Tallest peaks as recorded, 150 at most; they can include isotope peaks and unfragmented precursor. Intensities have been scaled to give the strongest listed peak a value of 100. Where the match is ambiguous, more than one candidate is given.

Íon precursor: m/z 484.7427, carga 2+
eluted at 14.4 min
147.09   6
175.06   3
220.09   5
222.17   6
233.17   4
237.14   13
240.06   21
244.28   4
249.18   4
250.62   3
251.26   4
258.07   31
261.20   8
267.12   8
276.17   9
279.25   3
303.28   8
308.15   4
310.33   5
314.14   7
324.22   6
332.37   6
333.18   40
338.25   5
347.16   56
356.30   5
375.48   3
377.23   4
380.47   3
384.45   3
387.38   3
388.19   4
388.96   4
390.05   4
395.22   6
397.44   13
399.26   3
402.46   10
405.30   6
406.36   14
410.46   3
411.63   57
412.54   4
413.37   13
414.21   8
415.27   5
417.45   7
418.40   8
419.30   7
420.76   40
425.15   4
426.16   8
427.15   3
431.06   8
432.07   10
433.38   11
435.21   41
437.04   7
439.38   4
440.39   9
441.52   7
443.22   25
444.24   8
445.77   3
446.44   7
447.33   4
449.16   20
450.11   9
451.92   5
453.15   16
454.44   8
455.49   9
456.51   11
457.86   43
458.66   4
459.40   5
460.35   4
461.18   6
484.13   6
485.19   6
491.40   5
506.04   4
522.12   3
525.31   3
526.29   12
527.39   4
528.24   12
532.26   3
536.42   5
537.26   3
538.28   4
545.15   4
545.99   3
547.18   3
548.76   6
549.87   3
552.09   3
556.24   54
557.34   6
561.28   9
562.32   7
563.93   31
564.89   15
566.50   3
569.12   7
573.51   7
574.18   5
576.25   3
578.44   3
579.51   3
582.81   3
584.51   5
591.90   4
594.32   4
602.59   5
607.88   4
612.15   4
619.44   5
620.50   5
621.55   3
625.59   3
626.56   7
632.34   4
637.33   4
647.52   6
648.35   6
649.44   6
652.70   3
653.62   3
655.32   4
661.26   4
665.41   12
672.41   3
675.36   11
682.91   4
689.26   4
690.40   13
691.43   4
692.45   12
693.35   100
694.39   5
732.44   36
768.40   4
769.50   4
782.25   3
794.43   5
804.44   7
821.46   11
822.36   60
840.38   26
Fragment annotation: 147.09 -> y1 +K; 276.17 -> y2 +E; 526.29 -> y4 +LH; 655.32 -> y5 +E; 406.36 -> y6^2 +R; 314.14 -> b2 +[+27.9949]-ER; 443.22 -> b3 +E; 556.24 -> b4 +L; 693.35 -> b5 +H; 347.16 -> b5^2; 822.36 -> b6 +E; 411.63 -> b6^2; 637.33 -> y5-18; 425.15 -> b3-18; 426.16 -> b3-17; 538.28 -> b4-18; 675.36 -> b5-18; 528.24 -> a4; 444.24 -> b3 13C; 527.39 -> y4 13C; 557.34 -> b4 13C; 694.39 -> b5 13C
Rank 1: [+27.9949]-ERELHEK
Assignment confidence: fair
Next best: n/a

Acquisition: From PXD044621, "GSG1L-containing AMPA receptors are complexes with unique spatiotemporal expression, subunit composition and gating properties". The sample derives from Rattus norvegicus. Experimental condition: material: brain membranes; extract: affinity purified protein complexes, in-gel tryptic digest. Digested with trypsin. MS used: LTQ Orbitrap Elite. Fragments were measured at unit resolution, so match them within 0.5 m/z.